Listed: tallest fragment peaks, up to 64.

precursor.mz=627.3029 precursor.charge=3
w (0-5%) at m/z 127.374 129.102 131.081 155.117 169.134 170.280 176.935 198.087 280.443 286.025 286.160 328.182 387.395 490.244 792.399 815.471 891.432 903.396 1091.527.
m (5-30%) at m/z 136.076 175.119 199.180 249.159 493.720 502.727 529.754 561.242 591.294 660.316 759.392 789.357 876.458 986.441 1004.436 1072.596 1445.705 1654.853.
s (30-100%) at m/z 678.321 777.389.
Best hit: M[+15.9949]RQEVENTVVSTWER
How sure: 99%
Elemental formula: C78H126N24O28S; Calculated monoisotopic mass: 1878.8894 Da; Explained intensity: 68%; Bond coverage: 10 of 14; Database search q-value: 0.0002; Protein: Spherulin-2A-like (LOC113507534, A0A7E5X190); Residues: 132-146; Taxon: Trichoplusia ni; Precursor neutral mass: 1878.887 Da; Residues whose order the peaks leave open: M1-E4, W13-E14
Explained peaks: y1 +R = 175.119 | y3 +WE = 490.244 | y4 +T = 591.294 | y5 +S = 678.321 | y6 +V = 777.389 | y7 +V = 876.458 | b4 = 561.242 | b5 +V = 660.316 | b6 +E = 789.357 | b7 +N = 903.396 | b8 +T = 1004.436 | b8^2+ = 502.727 | y6-H2O = 759.392 | b8-H2O = 986.441 | b8-H2O^2+ = 493.720

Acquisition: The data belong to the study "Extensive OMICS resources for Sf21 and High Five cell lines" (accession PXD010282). Species listed for the study: Spodoptera frugiperda and Trichoplusia ni. Experimental condition: strain: High Five; material: cells; extract: tryptic peptides, high pH reversed-phase prefractionated; method: MaxQuant Andromeda peak list, HCD FTMS. Protein digestion was performed with trypsin. Where isotope peaks gave a fragment's charge, it was converted to its singly charged m/z.